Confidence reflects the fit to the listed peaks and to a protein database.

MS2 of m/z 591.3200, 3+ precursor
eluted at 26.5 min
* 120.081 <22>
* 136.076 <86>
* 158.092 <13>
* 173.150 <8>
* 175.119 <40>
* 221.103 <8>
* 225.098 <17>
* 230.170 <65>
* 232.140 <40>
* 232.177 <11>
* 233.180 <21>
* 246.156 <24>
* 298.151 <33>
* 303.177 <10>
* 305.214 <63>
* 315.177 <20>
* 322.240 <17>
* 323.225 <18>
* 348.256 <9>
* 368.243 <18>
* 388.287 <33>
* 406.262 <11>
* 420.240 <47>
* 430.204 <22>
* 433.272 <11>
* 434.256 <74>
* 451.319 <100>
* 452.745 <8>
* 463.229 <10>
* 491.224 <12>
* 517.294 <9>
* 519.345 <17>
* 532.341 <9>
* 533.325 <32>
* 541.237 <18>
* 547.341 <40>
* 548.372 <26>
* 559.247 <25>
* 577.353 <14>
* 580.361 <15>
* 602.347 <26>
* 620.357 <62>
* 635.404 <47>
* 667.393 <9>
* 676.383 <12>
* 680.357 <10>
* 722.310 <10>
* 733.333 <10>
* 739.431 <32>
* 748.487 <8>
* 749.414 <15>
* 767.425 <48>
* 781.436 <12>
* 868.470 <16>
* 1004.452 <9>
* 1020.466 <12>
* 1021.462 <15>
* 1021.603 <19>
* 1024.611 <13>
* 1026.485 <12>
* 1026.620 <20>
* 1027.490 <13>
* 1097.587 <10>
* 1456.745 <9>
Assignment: [TMTpro]-DLSFHSNSEK[TMTpro], firm
Mods: a TMTpro tag on the N-terminus and a TMTpro tag on K10
Calculated monoisotopic mass: 1770.9398 Da
Share of listed intensity explained: 33%
Cleavages seen: 9 of 9
Observed mass: 1770.938 Da
Fragment annotation: 120.081 -> Imm-F, 305.214 -> intact tag, 420.240 -> b1, 451.319 -> y1, 452.745 -> b5++, 533.325 -> b2, 580.361 -> y2, 602.347 -> b3-H2O, 620.357 -> b3, 667.393 -> y3, 739.431 -> a4, 749.414 -> b4-H2O, 767.425 -> b4, 781.436 -> y4, 868.470 -> y5

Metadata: The sample analysed here came from Rattus norvegicus. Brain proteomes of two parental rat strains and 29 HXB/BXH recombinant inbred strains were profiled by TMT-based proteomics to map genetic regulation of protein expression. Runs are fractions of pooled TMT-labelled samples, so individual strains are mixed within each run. Sample conditions: material: whole brain. Proteolytic enzyme: trypsin. MS2 spectra: HCD, acquired on Orbitrap Fusion.